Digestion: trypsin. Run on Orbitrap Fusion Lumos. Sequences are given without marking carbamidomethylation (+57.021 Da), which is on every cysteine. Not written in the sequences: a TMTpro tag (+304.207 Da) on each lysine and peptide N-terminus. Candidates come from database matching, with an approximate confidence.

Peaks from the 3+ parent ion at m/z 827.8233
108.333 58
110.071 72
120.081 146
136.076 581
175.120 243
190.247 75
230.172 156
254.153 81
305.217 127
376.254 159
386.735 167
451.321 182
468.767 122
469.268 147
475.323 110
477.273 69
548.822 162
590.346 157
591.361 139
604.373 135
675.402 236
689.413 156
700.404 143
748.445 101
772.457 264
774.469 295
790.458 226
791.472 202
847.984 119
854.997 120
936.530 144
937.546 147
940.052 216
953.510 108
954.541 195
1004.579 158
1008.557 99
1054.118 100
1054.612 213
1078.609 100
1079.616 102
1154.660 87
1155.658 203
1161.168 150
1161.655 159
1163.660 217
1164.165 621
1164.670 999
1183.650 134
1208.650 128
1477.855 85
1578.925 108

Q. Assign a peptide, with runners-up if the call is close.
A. {"AVEAVLTGLVEAAPRPEVLSR": "confident, 99%"}

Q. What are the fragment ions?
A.
| m/z | ion |
|---|---|
| 774.469 | b5 |
| 175.120 | y1 |
| 675.402 | b4 |
| 940.052 | b16^2+ |
| 1054.612 | b18^2+ isotope |
| 376.254 | b1 |
| 1004.579 | b17^2+ |
| 936.530 | y8-NH3 |
| 700.404 | y6 |
| 604.373 | b3 |
| 305.217 | intact tag |
| 468.767 | y8-NH3^2+ |
| 475.323 | b2 |
| 1079.616 | y10-NH3 isotope |
| 1054.118 | b18^2+ |
| 1078.609 | y10-NH3 |

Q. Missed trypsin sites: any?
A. None were missed.

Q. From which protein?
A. Telomere length regulation protein TEL2 homolog (Telo2, Q9DC40), residues 263 to 283; the same sequence is also encoded elsewhere (other genes: 1).

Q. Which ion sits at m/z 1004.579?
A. Peak m/z 1004.579 -> b17^2+: the first 17 residues (AVEAVLTGLVEAAPRPE), charge 2+.